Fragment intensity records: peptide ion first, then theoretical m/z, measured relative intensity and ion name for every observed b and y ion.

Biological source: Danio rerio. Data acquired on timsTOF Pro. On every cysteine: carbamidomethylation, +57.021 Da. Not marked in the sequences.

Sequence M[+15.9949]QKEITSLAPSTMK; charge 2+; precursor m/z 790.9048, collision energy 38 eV
563.29	100% y5
278.15	91% y2
747.37	85% b6
634.32	77% y6
1048.57	63% y10
747.41	62% y7
404.20	59% b3
276.10	58% b2
834.40	57% b7
379.20	49% y3
1305.71	37% y12
466.23	35% y4
947.49	32% b8
646.32	30% b5
1018.52	29% b9
1202.61	29% b11
533.24	27% b4
834.44	14% y8
935.49	13% y9
1177.61	11% y11

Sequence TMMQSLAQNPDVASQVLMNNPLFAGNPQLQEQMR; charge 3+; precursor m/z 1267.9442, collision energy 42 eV
814.91	100% y14++
692.31	92% b6
994.48	87% y17++
434.22	75% y3
691.32	62% y5
709.85	62% y12++
1029.51	34% y8
1200.58	34% y10
871.94	25% y15++
928.96	21% y16++
563.26	19% y4

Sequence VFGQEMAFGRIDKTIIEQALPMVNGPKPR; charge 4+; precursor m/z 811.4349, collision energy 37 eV
498.28	100% y9++
903.98	70% b16++
561.27	54% b5
497.32	46% y4
767.45	43% y7
554.34	39% y5
882.50	39% y16++
995.55	39% y9
668.38	16% y6

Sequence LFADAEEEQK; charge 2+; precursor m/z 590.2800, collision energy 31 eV
662.30	100% y5
261.16	93% b2
733.34	77% y6
848.36	77% y7
919.40	61% y8
404.21	49% y3
776.35	40% b7
533.26	32% y4
332.20	23% b3
1066.47	21% y9

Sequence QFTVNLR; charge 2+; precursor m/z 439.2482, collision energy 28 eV
602.36	100% y5
402.25	71% y3
501.31	70% y4
288.20	15% y2
749.43	13% y6
703.38	4% b6
276.13	1% b2
377.18	1% b3

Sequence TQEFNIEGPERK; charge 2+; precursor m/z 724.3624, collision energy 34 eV
715.37	100% y6
620.27	44% b5
586.33	42% y5
359.16	38% b3
529.31	32% y4
733.35	27% b6
942.50	25% y8
230.11	21% b2
506.22	21% b4
1218.61	15% y10
303.21	11% y2
1089.57	11% y9
828.46	10% y7
862.39	9% b7
919.42	9% b8

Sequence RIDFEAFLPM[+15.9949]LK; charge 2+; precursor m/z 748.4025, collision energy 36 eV
504.29	100% y4
385.22	67% b3
407.23	25% y3
732.37	24% b6
532.29	17% b4
260.20	16% y2
1236.61	16% b10
835.47	13% y7
661.33	12% b5
270.19	11% b2
964.52	11% y8
992.52	10% b8
764.44	9% y6
879.44	9% b7
1111.59	4% y9
617.37	3% y5

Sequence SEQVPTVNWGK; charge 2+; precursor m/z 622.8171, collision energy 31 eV
801.43	100% y7
345.14	75% b3
900.49	29% y8
504.26	23% y4
217.08	21% b2
390.21	20% y3
603.32	20% y5
541.26	7% b5
642.31	7% b6
855.42	7% b8
1028.55	6% y9
704.37	5% y6
444.21	4% b4